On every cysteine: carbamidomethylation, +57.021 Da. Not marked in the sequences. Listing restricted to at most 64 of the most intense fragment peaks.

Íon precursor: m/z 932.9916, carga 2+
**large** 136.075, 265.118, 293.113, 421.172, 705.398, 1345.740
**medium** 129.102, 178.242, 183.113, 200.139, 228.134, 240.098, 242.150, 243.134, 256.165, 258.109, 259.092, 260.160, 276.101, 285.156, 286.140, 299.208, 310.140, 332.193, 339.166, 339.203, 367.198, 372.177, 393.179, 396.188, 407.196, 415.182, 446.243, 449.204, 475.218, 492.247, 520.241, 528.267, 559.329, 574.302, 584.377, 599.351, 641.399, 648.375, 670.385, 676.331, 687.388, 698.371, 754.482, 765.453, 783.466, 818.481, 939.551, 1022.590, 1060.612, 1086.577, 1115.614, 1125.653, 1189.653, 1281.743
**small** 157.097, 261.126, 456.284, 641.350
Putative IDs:
* YEQVGVEEILGKLM(ox)QL (confidence 0.99)
Modifications: oxidation on M14
Theoretical neutral mass: 1863.9652 Da
Matched intensity: 75%
Cleavages seen: 10 of 15
Observed mass: 1863.969 Da
Order not shown by the fragments: Y1-E2, G5-V6, E8-I9, K12-L13, Q15-L16
Peaks accounted for:
- 260.160: y2
- 407.196: y3
- 648.375: y5
- 705.398: y6
- 818.481: y7
- 1060.612: y9
- 1189.653: y10
- 1345.740: y12
- 293.113: b2
- 421.172: b3
- 520.241: b4
- 676.331: b6
- 242.150: y2-H2O
- 243.134: y2-NH3
- 456.284: y4-CH4SO
- 584.377: y5-CH4SO
- 641.399: y6-CH4SO
- 754.482: y7-CH4SO
- 1125.653: y10-CH4SO
- 1281.743: y12-CH4SO
- 265.118: a2
- 393.179: a3
- 492.247: a4
- 129.102: internal VG-CO
- 157.097: internal VG
- 200.139: internal QV-CO
- 228.134: internal QV
- 240.098: internal EQ-H2O
- 256.165: internal VGV
- 258.109: internal EQ
- 259.092: internal EE
- 261.126: internal LM(ox)
- 276.101: internal M(ox)Q
- 285.156: internal QVG
- 286.140: internal GVE
- 299.208: internal LGK
- 372.177: internal EEI
- 415.182: internal GVEE
- 446.243: internal GKLM(ox)
- 136.075: immonium Y

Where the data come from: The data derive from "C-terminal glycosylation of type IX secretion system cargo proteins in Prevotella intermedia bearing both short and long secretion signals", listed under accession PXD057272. The sample derives from Prevotella intermedia ATCC 25611 = DSM 20706. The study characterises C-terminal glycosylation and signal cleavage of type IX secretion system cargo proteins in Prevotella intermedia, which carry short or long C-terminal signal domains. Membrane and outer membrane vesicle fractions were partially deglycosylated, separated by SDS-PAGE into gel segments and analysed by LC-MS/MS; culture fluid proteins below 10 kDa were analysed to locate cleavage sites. Recorded for this sample: strain: ATCC 25611; medium: brain-heart infusion and tryptic soy broth with hemin, vitamin K and cysteine; time: 24 h growth. The digestion used trypsin. The instrument in this experiment was Orbitrap Fusion Lumos.